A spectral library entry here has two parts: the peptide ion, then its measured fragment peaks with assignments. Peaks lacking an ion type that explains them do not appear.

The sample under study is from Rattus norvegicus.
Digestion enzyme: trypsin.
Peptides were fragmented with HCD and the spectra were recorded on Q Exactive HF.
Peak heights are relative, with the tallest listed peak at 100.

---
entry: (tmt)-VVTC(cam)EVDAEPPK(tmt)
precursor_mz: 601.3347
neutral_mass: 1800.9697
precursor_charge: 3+
Mz: [102.056, 133.043, 159.076, 187.072, 201.087, 209.092, 215.103, 227.103, 230.171, 237.168, 285.694, 290.080, 301.242, 316.115, 329.238, 344.146, 376.276, 428.309, 473.330, 504.174, 511.341, 529.354, 570.382, 681.412, 689.388, 699.425, 770.453, 818.429, 885.494, 917.494, 1032.525, 1103.556, 1204.611, 1232.601]
intensity: [27, 8, 11, 12, 9, 4, 8, 5, 47, 19, 75, 5, 6, 4, 15, 3, 92, 20, 86, 3, 6, 29, 100, 6, 29, 6, 5, 74, 5, 15, 28, 9, 4, 13]
annotation: ["imm(E)", "imm(C(cam))", "int DA-CO", "int DA", "int AE", "int EP-H2O", "int VD", "int EP", "whole tag", "y2²⁺", "y3²⁺", "int C(cam)E", "a1", "int DAE", "b1", "int EVD", "y1", "b2", "y2", "int C(cam)EVD", "b3-H2O", "b3", "y3", "y4-H2O", "b4", "y4", "y5", "b5", "y6", "b6", "b7", "b8", "a9", "b9"]
Match confidence: 99%

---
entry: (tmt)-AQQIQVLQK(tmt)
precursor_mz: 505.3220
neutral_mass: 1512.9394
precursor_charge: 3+
Mz: [101.072, 230.171, 301.208, 376.276, 429.267, 487.311, 529.331, 557.325, 617.421, 670.410, 716.494, 798.469, 844.544, 897.537]
intensity: [12, 31, 8, 100, 9, 12, 4, 34, 21, 14, 9, 18, 3, 5]
annotation: ["imm(Q)", "whole tag", "b1", "y1", "b2", "y2-NH3", "a3", "b3", "y3", "b4", "y4", "b5", "y5", "b6"]
Match confidence: 99%

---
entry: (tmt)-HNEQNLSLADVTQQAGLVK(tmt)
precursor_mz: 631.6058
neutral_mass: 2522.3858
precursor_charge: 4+
Mz: [101.072, 102.056, 110.072, 173.129, 183.113, 200.103, 201.124, 212.103, 230.115, 230.171, 257.126, 286.140, 300.156, 305.662, 358.172, 367.229, 369.691, 376.276, 387.191, 418.201, 426.713, 475.345, 483.253, 517.767, 526.772, 574.303, 583.314, 588.433, 610.319, 618.831, 635.373, 645.452, 667.833, 676.345, 716.487, 725.878, 767.401, 827.522, 844.546, 852.417, 965.502, 1052.530, 1165.613]
intensity: [24, 5, 28, 5, 5, 6, 9, 7, 14, 23, 11, 5, 5, 6, 6, 7, 9, 100, 9, 7, 40, 78, 39, 42, 25, 20, 11, 15, 9, 8, 8, 78, 7, 55, 41, 5, 6, 5, 13, 11, 11, 8, 6]
annotation: ["imm(Q)", "imm(E)", "imm(H)", "int LS-CO", "int LS-H2O", "int QA", "int LS", "int TQ-H2O", "int TQ", "whole tag", "int QQ", "int ADV", "int LAD", "b3²⁺", "int TQQ", "b1", "b4²⁺", "y1", "int SLAD", "b5-NH3²⁺", "b5²⁺", "y2", "b6²⁺", "b7-H2O²⁺", "b7²⁺", "b8-H2O²⁺", "b8²⁺", "y3", "b3", "b9²⁺", "y10-H2O²⁺", "y4", "b10-NH3²⁺", "b10²⁺", "y5", "b11²⁺", "b12-H2O²⁺", "y6-NH3", "y6", "b5", "b6", "b7", "b8"]
Match confidence: 99%